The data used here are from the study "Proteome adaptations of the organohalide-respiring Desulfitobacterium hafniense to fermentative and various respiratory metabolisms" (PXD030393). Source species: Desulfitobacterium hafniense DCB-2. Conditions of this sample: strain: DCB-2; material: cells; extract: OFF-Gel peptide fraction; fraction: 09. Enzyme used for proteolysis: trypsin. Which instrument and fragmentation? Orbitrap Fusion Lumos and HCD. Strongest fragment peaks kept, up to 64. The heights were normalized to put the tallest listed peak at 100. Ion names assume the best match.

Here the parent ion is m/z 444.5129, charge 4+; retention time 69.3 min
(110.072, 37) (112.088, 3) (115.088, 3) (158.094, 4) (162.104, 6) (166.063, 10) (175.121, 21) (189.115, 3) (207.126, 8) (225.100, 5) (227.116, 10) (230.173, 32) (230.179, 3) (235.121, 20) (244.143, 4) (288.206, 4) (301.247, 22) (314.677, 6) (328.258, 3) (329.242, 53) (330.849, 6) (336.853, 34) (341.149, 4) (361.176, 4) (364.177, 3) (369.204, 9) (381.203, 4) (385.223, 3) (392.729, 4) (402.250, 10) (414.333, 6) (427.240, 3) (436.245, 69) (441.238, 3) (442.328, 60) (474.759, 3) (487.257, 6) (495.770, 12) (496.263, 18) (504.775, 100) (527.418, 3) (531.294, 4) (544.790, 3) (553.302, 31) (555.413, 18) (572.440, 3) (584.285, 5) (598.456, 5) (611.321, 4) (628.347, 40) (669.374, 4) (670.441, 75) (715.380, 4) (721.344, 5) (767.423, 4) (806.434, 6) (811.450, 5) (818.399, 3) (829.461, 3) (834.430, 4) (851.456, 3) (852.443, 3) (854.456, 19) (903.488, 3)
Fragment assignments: 175.12 y1 +R | 288.21 y2 +L | 402.25 y3 +N | 531.29 y4 +E | 628.35 y5 +P | 314.68 y5(2+) | 392.73 y6(2+) +R | 436.25 y7(2+) +S | 504.78 y8(2+) +H | 336.85 y8(3+) | 553.30 y9(2+) +P | 369.20 y9(3+) | 329.24 b1 +(tmt)-V | 442.33 b2 +L | 555.41 b3 +L | 670.44 b4 +D | 158.09 y1-NH3 | 385.22 y3-NH3 | 611.32 y5-NH3 | 767.42 y6-NH3 | 854.46 y7-NH3 | 427.24 y7-H2O(2+) | 495.77 y8-H2O(2+) | 496.26 y8-NH3(2+) | 544.79 y9-NH3(2+) | 301.25 a1 | 414.33 a2 | 527.42 a3 | 207.13 PH-CO internal | 225.10 HS internal | 235.12 PH internal | 244.14 SR internal | 341.15 PEN internal | 381.20 HSR internal | 110.07 H immonium | 112.09 R-NH3 immonium | 230.17 intact tag
Suggested sequence: (tmt)-VLLDPHSRPENLR (secure)
Formula: C75[13C]4H132N23[15N]O22; Intensity explained: 87%; Bond coverage: 12 of 12; Taxon: Desulfitobacterium hafniense; Observed mass: 1774.022 Da